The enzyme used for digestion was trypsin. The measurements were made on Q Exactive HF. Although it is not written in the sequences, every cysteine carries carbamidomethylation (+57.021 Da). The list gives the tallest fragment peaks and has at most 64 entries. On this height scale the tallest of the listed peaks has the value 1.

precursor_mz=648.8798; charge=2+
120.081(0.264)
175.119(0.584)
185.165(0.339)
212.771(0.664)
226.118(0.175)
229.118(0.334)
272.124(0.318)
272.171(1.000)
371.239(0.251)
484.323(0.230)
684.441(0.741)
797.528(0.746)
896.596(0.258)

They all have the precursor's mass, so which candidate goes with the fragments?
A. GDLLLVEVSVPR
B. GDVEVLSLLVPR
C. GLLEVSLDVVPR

The peptide is GDVEVLSLLVPR (B).

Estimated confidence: 99%
Marked peaks:
175.119 → y(1)
229.118 → internal-VE
272.124 → b(3)
272.171 → y(2)
371.239 → y(3)
484.323 → y(4)
684.441 → y(6)
797.528 → y(7)
896.596 → y(8)